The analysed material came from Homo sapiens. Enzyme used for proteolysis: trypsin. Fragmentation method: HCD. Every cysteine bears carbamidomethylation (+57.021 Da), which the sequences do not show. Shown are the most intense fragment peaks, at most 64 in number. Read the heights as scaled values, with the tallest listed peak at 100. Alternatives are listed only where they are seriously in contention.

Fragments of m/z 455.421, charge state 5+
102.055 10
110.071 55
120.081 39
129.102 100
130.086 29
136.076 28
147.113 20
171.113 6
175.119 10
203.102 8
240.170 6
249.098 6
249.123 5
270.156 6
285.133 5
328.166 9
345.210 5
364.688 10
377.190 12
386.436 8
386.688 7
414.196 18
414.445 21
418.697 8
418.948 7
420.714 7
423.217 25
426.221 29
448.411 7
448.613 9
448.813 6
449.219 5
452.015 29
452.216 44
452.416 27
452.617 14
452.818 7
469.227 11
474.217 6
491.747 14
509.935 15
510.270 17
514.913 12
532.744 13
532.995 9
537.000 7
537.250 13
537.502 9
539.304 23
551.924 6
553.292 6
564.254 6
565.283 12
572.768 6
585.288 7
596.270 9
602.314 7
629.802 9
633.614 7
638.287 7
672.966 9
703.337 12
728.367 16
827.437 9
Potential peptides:
  KKTEDEHFEFHSRPCPTK (confident)
Mods: only the fixed ones | Calculated mass: 2272.0695 Da | Intensity explained: 60% | Source protein: Targeting protein for Xklp2 (TPX2, Q9ULW0) | Taxon: Homo sapiens | Order taken from the database: T3-E4, S12-C15, P16-T17
Assignments: immonium E = 102.055 | immonium H = 110.071 | immonium F = 120.081 | b2^2 = 129.102 | y1-17 = 130.086 | y1 = 147.113 | b3-17^2 = 171.113 | b2-17 = 240.170 | internal HF = 285.133 | y8^3 = 328.166 | y3 = 345.210 | y9^3 = 377.190 | y7^2 = 423.217 | prec-17^5 = 452.015 | prec-17^5 13C = 452.216 | prec-17^5 13C2 = 452.416 | prec-17^5 13C3 = 452.617 | y11^3 = 469.227 | internal KTED = 474.217 | y8^2 = 491.747 | y12^3 = 514.913 | b9-17^2 = 564.254 | y9^2 = 565.283 | b9^2 = 572.768 | b5-17 = 585.288 | y14^3 = 596.270 | b5 = 602.314 | y10^2 = 629.802 | y16^3 = 672.966 | y11^2 = 703.337